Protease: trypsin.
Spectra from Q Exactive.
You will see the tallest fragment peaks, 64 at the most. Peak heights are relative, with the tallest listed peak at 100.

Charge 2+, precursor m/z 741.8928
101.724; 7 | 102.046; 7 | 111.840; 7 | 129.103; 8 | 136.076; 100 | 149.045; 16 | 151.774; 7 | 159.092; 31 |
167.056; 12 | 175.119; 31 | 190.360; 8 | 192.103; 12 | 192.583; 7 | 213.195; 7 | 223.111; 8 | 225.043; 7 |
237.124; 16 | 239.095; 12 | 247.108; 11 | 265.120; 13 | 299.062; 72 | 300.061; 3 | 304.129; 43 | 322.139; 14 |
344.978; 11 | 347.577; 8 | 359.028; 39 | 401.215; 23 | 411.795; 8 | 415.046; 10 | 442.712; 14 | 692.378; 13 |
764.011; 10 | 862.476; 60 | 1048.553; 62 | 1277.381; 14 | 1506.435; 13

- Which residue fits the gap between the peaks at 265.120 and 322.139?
  They sit 57.019 apart, and that matches glycine (G) (residue mass 57.021).

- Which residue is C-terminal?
  R (arginine).

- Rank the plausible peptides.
  YTGLWGLYKPER, 99%

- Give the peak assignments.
  175.119 y1, 401.215 y3, 692.378 y5, 862.476 y7, 1048.553 y8, 265.120 b2, 322.139 b3, 247.108 b2-H2O, 304.129 b3-H2O, 237.124 a2, 136.076 imm. Y, 159.092 imm. W

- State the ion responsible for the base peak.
  The peak at m/z 136.076 is assigned to imm. Y, which represents the immonium ion of tyrosine.